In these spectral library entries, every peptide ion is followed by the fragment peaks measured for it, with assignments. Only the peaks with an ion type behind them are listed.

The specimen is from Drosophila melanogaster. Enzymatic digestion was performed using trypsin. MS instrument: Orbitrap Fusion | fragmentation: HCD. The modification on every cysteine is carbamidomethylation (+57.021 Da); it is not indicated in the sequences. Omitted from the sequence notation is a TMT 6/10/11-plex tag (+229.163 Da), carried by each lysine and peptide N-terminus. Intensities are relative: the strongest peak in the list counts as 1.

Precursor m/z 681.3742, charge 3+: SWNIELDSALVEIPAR
(175.119,0.773) [y1+]
(230.170,0.374) [cleaved tag]
(326.182,0.467) [y3-NH3+]
(456.293,0.538) [y4+]
(503.282,0.314) [b2+]
(585.335,0.435) [y5+]
(617.324,1.000) [b3+]
(684.403,0.685) [y6+]
(730.408,0.765) [b4+]
(797.487,0.377) [y7+]
(859.454,0.723) [b5+]
Certainty: 0.99

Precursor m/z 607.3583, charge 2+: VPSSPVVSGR
(112.087,0.057) [immonium R-NH3]
(158.092,0.149) [y1-NH3+]
(175.119,0.364) [y1+]
(215.113,0.038) [y2-NH3+]
(230.169,1.000) [cleaved tag]
(301.243,0.244) [a1+]
(319.172,0.038) [y3+]
(329.238,0.248) [b1+]
(468.245,0.051) [internal PSSPV]
(582.344,0.052) [b4-H2O+]
(600.355,0.076) [b4+]
(614.362,0.076) [y6+]
(788.426,0.059) [y8+]
(796.473,0.105) [b6+]
(868.450,0.048) [y9-NH3+]
(885.476,0.611) [y9+]
Certainty: 0.99